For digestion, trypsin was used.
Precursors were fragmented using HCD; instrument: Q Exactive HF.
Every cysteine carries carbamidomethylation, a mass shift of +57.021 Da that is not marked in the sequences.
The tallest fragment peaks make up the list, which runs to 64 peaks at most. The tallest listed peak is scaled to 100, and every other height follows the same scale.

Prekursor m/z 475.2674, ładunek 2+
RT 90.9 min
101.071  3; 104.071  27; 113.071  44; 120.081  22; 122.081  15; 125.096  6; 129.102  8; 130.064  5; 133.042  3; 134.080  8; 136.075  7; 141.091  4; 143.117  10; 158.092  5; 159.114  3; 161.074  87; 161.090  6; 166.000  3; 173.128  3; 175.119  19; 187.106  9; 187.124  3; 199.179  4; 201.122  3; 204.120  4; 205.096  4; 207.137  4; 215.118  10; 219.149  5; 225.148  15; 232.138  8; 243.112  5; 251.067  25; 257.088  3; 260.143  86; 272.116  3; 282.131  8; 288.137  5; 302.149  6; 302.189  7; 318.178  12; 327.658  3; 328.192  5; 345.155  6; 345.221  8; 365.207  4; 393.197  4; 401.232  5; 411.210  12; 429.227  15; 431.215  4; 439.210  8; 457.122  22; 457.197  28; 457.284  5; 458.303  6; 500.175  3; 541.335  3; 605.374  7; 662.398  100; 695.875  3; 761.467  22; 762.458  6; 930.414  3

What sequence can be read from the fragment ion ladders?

Neutral precursor mass: 948.520 Da, from m/z 475.2674 at charge 2+.

y ions: C-terminus first, starting mass water plus a proton (19.018):
y1 175.119: +156.101 = R
y2 232.138: +57.019 = G
y3 345.221: +113.083 = L/I
y4 458.303: +113.082 = L/I
y5 605.374: +147.071 = F
y6 662.398: +57.024 = G
y7 761.467: +99.069 = V
Between the last y ion and the whole peptide (MH+): 188.06 = maybe G + M, or S + T; order not shown

b ladder, starting at 1.007 for a proton, read from the N-terminus:
b 288.137: +287.130 = maybe M + R, or T + W; order not shown
b 345.155: +57.018 = G

Reading, N- to C-terminus: (188.06 Da)VGFLLGR (unresolved stretches are given as masses). Mass does not tell L from I, so L stands for either.

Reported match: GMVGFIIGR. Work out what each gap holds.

The gap of 188.06 is GM, calculated 188.062.
Peptide mass: 948.522 Da (calculated).

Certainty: 99%
Assignments:
120.081 Imm-F
158.092 y1-NH3
161.074 a2
175.119 y1
205.096 int GF
215.118 y2-NH3
232.138 y2
260.143 a3
288.137 b3
318.178 int GFI
328.192 y3-NH3
345.155 b4
345.221 y3
458.303 y4
605.374 y5
662.398 y6
761.467 y7